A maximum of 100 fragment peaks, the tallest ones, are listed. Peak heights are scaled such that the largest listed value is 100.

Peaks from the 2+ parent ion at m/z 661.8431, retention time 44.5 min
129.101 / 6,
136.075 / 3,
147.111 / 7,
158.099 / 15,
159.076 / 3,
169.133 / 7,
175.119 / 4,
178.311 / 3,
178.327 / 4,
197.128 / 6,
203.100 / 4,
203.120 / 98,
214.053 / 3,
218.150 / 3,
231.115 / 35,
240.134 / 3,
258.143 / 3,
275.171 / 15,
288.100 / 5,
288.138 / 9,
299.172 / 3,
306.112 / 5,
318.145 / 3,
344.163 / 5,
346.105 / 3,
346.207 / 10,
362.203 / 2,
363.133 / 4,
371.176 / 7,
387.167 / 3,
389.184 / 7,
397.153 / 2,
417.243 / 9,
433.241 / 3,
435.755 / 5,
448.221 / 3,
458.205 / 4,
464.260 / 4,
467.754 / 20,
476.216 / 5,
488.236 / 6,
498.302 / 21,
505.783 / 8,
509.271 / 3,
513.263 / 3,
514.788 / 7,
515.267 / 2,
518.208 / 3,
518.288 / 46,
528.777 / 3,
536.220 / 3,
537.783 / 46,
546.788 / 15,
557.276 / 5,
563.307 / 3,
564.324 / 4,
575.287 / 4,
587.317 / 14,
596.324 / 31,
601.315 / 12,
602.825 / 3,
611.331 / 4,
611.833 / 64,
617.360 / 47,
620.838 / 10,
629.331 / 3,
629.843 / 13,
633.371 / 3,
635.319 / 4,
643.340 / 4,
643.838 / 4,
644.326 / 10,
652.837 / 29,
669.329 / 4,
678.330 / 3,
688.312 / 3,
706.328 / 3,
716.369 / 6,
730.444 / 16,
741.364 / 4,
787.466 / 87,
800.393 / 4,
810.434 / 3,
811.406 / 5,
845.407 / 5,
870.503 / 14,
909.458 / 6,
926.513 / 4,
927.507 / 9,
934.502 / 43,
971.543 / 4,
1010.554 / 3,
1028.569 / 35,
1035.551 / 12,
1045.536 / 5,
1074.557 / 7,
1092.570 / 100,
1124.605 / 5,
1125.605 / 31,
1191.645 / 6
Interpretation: MVGTM[+15.9949]GLVTAAGAK (confidence 99%)
Mods: oxidation on M5
Chemical formula: C55H99N15O18S2
Calculated monoisotopic mass: 1321.6734 Da
Precursor mass error: -1.3 ppm
Share of listed intensity explained: 70%
Backbone bonds with an ion: 13 of 13
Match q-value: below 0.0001
Neutral mass: 1321.672 Da
Residues whose order the peaks leave open: none
Annotated peaks: y1 147.111, y2 218.150, y3 275.171, y4 346.207, y5 417.243, y6 518.288, y7 617.360, y8 730.444, y9 787.466, y10 934.502, y10²⁺ 467.754, y11 1035.551, y12 1092.570, y12²⁺ 546.788, y13 1191.645, y13²⁺ 596.324, b2 231.115, b3 288.138, b4 389.184, b5 536.220, b7 706.328, y1-H2O 129.101, y3-NH3 258.143, y10-CH4SO 870.503, y10-CH4SO²⁺ 435.755, y11-H2O²⁺ 509.271, y12-CH4SO 1028.569, y12-H2O 1074.557, y12-CH4SO²⁺ 514.788, y12-H2O²⁺ 537.783, y13-CH4SO²⁺ 564.324, y13-H2O²⁺ 587.317, b4-H2O 371.176, b5-H2O 518.208, b7-H2O 688.312, a2 203.120, a7 678.330, parent-CH4SO²⁺ 629.843, parent-H2O²⁺ 652.837, internal-GT 159.076, internal-GTM[+15.9949]-H2O 288.100, internal-GTM[+15.9949] 306.112, internal-M[+15.9949]GL 318.145, internal-GTM[+15.9949]G 363.133

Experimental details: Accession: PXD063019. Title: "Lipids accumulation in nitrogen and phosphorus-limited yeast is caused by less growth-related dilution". Species listed for the study: Yarrowia lipolytica and Rhodotorula toruloides. Conditions of this sample: strain: IFO0880; material: cells; method: label-free data-dependent acquisition, Orbitrap Fusion Lumos. Enzyme used for proteolysis: trypsin. Fragmentation | HCD.